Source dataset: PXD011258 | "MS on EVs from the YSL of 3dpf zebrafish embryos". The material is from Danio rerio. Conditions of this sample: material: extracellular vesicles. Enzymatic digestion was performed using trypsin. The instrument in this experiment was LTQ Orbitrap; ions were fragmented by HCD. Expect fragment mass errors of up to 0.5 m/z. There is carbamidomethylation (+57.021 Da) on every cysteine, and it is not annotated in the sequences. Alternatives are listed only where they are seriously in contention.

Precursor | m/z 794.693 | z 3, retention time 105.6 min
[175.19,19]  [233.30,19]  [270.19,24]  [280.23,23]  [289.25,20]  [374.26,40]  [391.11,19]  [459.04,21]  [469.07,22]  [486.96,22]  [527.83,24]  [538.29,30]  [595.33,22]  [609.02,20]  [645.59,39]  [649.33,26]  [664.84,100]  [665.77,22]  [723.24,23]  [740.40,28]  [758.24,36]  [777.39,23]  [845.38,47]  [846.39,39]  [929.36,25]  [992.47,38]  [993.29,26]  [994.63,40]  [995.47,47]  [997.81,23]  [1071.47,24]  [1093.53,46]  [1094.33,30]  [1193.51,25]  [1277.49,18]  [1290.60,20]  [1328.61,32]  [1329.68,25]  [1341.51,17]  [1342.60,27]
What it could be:
1. KM[Oxidation]EIMDDDVPSLFSYGFTDR (0.50)
2. KMEIM[Oxidation]DDDVPSLFSYGFTDR (0.45)
Species: Danio rerio
Identified fragments under the best match: {"y1 +R": 175.19, "y3 +TD": 391.11, "y4 +F": 538.29, "y5 +G": 595.33, "y6 +Y": 758.24, "y7 +S": 845.38, "y8 +F": 992.47, "y11++ +PSL": 645.59, "b5": 649.33, "b9": 1093.53, "b11 +PS": 1277.49, "y6-H2O": 740.40, "y8 isotope": 993.29}